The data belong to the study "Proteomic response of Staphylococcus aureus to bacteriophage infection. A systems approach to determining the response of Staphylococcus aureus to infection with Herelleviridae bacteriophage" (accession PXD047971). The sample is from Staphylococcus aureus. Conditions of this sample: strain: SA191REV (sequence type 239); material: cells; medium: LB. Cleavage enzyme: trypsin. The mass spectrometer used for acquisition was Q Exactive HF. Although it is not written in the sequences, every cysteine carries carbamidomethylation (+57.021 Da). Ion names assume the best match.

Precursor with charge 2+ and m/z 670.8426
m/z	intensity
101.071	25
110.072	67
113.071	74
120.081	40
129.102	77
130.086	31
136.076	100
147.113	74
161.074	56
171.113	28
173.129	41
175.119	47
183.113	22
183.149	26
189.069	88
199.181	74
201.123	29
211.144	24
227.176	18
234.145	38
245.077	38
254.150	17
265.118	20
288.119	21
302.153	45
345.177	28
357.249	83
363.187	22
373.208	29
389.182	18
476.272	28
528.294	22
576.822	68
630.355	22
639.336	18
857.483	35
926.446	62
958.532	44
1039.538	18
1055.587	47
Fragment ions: {"136.076": "immonium Y", "189.069": "b2", "129.102": "y1-18", "147.113": "y1", "199.181": "internal II-28", "926.446": "y8", "161.074": "a2", "302.153": "b3", "234.145": "y2", "130.086": "y1-17", "171.113": "internal IG", "476.272": "y4", "345.177": "y3-18", "363.187": "y3", "288.119": "internal GET", "265.118": "internal TY", "227.176": "internal II", "1039.538": "y9", "639.336": "y5"}
Leading candidate: GMIIGETYLESK - 0.99
Molecular formula: C59H97N13O20S | Precursor mass error: +1.0 ppm | Bonds covered: 8 of 11 | Source protein: Cyclic pyranopterin monophosphate synthase (moaC, P65394) | Location: 139-150 | Taxon: Staphylococcus aureus